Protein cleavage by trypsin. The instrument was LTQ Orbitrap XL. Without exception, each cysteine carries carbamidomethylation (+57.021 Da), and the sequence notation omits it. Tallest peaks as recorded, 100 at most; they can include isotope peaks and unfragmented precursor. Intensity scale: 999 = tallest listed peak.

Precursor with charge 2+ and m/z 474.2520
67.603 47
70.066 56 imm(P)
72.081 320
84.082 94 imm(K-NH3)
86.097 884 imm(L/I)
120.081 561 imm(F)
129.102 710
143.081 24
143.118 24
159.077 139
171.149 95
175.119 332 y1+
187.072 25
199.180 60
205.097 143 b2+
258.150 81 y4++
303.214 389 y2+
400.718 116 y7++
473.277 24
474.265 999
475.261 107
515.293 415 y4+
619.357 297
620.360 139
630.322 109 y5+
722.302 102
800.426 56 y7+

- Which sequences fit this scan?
  FGIDPDKR (confidence 99%)

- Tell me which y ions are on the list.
  y1, y2, y4, y5 and y7.

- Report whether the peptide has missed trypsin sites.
  Cleavage was missed after K7, for a total of 1.

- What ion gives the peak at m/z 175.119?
  m/z 175.119 = y1+; the last residue (R), charge 1+.

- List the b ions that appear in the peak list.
  b2.